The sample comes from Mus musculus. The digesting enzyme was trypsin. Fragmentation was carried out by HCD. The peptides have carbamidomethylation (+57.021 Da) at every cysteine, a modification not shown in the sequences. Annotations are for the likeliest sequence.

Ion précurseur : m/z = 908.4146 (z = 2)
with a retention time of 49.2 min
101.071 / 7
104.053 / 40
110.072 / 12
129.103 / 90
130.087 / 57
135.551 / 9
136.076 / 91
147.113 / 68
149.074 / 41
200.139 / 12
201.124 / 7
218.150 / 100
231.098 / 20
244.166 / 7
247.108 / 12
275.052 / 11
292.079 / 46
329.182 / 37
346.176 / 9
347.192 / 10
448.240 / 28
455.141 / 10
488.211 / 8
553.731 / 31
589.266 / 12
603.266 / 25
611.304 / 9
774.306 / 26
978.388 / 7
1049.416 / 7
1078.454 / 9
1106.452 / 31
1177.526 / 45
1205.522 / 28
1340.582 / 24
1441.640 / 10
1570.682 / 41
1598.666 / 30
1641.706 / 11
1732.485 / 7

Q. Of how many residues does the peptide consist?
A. Peptide length = 14 residues.

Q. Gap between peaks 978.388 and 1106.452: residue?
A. The interval measures 128.064 and matches glutamine (Q), residue mass 128.059.

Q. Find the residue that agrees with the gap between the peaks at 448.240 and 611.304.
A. Measured gap 163.064 versus residue mass 163.063: a match to tyrosine (Y).

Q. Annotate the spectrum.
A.
ion	m/z
y_1	147.113
y_2	218.150
y_3	347.192
y_4	448.240
y_5	611.304
b_2	292.079
b_3	455.141
b_5	774.306
b_7	978.388
b_8	1106.452
b_8^2	553.731
b_9	1205.522
b_9^2	603.266
b_12	1598.666
y_1-18	129.103
y_1-17	130.087
y_2-18	200.139
y_2-17	201.124
y_3-18	329.182
a_8	1078.454
a_9	1177.526
a_12	1570.682
internal-TE	231.098
Q immonium	101.071
M immonium	104.053
Y immonium	136.076

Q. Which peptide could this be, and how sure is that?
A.
- MCYYRFGQVYTEAK, probability 0.99

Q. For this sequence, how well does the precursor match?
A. The theoretical value, m/z 908.4133, yields a relative error of +1.5 ppm.

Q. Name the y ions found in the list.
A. y1, y2, y3, y4 and y5.

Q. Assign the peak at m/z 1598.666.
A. The ion b_12 accounts for m/z 1598.666: the first 12 residues (MCYYRFGQVYTE), charge 1+.

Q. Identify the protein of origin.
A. Dolichyl-diphosphooligosaccharide--protein glycosyltransferase subunit STT3A (Stt3a, P46978), residues 642 to 655.